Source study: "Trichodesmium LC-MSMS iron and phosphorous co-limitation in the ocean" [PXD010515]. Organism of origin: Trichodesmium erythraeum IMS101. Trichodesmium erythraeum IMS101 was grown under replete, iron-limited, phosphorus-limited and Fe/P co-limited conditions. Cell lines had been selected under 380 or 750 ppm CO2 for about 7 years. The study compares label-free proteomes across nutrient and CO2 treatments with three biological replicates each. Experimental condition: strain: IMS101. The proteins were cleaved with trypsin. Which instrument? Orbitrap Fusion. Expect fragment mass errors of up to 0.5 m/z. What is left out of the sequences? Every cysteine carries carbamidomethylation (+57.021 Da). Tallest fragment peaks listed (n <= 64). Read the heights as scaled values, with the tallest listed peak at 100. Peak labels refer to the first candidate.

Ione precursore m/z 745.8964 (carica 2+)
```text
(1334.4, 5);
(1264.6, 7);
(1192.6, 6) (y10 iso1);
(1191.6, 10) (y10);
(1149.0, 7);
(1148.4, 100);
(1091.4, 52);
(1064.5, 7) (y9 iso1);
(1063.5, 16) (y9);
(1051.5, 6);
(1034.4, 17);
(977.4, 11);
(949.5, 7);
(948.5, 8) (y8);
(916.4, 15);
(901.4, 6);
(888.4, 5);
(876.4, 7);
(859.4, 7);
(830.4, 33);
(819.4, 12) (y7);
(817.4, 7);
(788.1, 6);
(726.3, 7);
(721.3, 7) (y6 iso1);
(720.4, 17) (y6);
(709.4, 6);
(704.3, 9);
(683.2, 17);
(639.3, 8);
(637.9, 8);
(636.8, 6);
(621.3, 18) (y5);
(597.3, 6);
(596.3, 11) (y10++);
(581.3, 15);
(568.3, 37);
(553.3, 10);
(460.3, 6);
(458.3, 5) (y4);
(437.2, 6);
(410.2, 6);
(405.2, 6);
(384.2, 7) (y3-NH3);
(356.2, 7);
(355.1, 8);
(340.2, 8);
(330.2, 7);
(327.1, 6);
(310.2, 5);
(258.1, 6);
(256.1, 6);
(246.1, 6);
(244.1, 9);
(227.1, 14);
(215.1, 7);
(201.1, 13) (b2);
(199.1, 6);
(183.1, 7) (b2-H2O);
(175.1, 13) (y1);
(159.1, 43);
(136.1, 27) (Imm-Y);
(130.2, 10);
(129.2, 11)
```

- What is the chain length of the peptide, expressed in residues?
  Length: 13 residues.

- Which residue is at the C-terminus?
  R (arginine).

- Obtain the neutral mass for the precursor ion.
  1489.778 Da, calculated as (m/z − 1.00728) × 2.

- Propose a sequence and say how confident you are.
  EAVQDEVVYGLLR (99%)

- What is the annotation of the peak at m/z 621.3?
  m/z 621.3 corresponds to y5, i.e. the last 5 residues (YGLLR), charge 1+.

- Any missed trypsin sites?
  Count: 0.

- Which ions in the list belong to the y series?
  y1, y4, y5, y6, y7, y8, y9 and y10.

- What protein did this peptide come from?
  Nitrogen-fixing NifU-like (Tery_3360, Q10Z62), residues 71 to 83.